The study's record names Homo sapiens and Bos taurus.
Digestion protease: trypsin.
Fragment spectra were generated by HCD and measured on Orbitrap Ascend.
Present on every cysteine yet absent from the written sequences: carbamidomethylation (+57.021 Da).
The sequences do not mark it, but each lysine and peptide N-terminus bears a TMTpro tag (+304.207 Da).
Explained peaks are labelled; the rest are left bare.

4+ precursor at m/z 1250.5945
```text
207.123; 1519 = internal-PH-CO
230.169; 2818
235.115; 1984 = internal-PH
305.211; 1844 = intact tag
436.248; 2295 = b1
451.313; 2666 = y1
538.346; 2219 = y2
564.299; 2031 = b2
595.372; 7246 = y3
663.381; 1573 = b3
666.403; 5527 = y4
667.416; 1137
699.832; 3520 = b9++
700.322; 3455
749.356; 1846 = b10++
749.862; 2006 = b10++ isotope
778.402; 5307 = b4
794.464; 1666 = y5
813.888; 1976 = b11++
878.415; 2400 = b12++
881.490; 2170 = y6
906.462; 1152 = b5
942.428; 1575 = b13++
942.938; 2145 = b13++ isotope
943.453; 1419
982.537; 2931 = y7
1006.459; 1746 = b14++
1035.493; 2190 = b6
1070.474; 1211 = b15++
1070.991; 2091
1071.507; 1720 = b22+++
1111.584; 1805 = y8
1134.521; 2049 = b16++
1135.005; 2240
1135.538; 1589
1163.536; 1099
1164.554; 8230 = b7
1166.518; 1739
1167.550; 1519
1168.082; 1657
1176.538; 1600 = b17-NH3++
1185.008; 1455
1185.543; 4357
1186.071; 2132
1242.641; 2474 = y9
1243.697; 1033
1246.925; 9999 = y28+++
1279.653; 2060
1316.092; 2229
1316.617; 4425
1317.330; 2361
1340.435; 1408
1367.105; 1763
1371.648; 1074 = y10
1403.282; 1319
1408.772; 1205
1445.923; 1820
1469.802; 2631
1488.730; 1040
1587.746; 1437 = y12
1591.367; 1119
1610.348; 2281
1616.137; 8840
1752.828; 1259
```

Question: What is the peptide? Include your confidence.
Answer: MQVDQEEPHVEEQQQQTPAENKAESEEMETSQAGSK
Estimated confidence: 99%

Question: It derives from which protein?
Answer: Heat shock 70 kDa protein 4 (HSPA4, P34932, Homo sapiens), residues 522 to 557.